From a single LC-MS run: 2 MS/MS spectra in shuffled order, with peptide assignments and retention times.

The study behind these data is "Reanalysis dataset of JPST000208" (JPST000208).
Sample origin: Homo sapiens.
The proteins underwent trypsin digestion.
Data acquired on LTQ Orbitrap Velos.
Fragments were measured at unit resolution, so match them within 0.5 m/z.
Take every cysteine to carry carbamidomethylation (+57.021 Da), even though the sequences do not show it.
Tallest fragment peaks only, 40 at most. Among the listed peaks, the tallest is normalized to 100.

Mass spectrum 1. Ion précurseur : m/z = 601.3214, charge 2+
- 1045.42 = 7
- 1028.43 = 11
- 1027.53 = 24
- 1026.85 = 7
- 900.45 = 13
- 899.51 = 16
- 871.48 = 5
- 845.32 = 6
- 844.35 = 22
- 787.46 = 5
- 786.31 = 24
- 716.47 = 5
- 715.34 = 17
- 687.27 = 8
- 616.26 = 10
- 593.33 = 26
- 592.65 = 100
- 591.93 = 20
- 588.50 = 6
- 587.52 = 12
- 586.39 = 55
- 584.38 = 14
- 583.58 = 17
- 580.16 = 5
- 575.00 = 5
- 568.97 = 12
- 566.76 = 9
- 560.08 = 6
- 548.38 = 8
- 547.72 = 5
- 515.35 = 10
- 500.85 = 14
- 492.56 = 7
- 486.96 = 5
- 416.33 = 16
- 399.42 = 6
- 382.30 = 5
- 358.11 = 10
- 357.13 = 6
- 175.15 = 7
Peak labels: 175.15 = y1 | 416.33 = y3 | 515.35 = y4 | 586.39 = y5 | 715.34 = y6 | 844.35 = y7 | 500.85 = y8 2+ | 358.11 = b3 | 616.26 = b5 | 687.27 = b6 | 786.31 = b7 | 899.51 = b8 | 1027.53 = b9 | 871.48 = a8 | 592.65 = precursor-H2O 2+ | 587.52 = y5 iso1 | 716.47 = y6 iso1 | 787.46 = b7 iso1 | 845.32 = y7 iso1 | 1028.43 = b9 iso1
First choice: SNREEAVLQR
Posterior probability: 99%
Other possibilities: none in contention
Retention time: 14.5 min

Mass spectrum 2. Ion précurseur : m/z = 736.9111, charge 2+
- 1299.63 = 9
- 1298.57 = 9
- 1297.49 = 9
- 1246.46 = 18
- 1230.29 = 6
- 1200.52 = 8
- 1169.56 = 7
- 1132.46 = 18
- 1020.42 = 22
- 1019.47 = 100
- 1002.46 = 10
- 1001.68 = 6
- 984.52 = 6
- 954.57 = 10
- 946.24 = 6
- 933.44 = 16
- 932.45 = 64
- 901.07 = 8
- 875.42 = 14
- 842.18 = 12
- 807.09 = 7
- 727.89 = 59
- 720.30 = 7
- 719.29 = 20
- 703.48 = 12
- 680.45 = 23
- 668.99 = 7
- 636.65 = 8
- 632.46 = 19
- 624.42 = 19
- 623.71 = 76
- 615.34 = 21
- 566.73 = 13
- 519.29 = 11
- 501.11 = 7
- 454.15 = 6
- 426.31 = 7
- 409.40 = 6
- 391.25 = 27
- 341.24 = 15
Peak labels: 391.25 = y3 | 519.29 = y4 | 632.46 = y5 | 875.42 = y7 | 932.45 = y8 | 1019.47 = y9 | 1132.46 = y10 | 566.73 = y10 2+ | 1246.46 = y11 | 623.71 = y11 2+ | 680.45 = y12 2+ | 341.24 = b3 | 454.15 = b4 | 954.57 = b9 | 1169.56 = b11 | 1298.57 = b12 | 1002.46 = y9-NH3 | 426.31 = a4 | 727.89 = precursor-H2O 2+ | 933.44 = y8 iso1 | 1020.42 = y9 iso1 | 1299.63 = b12 iso1
First choice: ILNLSGNELKSER
Posterior probability: 99%
Other possibilities: none in contention
Retention time: 35.3 min